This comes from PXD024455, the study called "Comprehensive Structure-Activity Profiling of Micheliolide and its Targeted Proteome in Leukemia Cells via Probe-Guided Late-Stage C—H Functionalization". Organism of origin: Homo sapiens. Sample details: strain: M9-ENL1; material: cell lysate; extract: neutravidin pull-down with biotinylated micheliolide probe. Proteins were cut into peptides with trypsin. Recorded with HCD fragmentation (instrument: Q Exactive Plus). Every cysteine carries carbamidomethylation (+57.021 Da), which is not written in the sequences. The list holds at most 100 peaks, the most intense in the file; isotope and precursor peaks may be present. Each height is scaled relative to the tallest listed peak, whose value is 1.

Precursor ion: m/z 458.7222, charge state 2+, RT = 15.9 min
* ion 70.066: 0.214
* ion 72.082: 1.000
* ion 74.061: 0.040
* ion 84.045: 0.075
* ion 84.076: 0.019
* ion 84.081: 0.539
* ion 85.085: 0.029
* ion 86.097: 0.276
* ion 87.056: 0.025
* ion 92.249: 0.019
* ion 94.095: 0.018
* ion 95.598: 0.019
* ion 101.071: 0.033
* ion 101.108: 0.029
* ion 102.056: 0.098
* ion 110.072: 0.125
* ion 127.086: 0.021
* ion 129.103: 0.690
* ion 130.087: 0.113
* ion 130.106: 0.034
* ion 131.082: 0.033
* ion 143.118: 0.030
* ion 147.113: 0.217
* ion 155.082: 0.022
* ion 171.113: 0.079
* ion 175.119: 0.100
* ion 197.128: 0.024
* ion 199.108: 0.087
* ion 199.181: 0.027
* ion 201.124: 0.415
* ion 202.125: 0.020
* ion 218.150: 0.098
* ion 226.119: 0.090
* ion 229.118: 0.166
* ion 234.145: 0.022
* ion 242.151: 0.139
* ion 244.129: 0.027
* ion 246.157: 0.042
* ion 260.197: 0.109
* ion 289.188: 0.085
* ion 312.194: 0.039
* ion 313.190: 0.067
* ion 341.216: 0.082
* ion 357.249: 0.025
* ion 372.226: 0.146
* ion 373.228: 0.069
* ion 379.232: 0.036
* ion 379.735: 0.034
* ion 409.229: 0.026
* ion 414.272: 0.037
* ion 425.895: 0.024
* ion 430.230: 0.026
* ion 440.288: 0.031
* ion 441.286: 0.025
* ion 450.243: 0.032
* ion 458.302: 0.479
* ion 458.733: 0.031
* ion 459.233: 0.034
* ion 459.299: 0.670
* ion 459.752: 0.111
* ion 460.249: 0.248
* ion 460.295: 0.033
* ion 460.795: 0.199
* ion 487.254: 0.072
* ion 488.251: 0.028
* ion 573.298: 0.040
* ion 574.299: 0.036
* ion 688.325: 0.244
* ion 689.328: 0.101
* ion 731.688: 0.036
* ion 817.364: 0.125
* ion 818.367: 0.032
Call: VEDSNPQK (very strong)
Mods: none
Formula: C37H61N11O16
Monoisotopic mass: 915.4298 Da
Precursor error: +0.1 ppm
Explained intensity: 54%
Backbone bonds with an ion: 5 of 7
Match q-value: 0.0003
Protein match: Thymocyte nuclear protein 1 (THYN1, Q9P016)
Organism: Homo sapiens
Observed mass: 915.430 Da
Order taken from the database: S4-N5, P6-Q7
Assigned peaks: 70.066: Imm-P, 72.082: Imm-V, 84.045: Imm-E-H2O, 84.081: Imm-K-NH3, 85.085: Imm-K-NH3 isotope, 87.056: Imm-N, 101.071: Imm-Q, 101.108: Imm-K, 102.056: Imm-E, 129.103: y1-H2O, 130.087: y1-NH3, 130.106: y1-H2O isotope, 147.113: y1, 201.124: a2, 202.125: a2 isotope, 226.119: int(PQ), 229.118: b2, 372.226: y3, 373.228: y3 isotope, 573.298: y5, 688.325: y6, 689.328: y6 isotope, 817.364: y7, 818.367: y7 isotope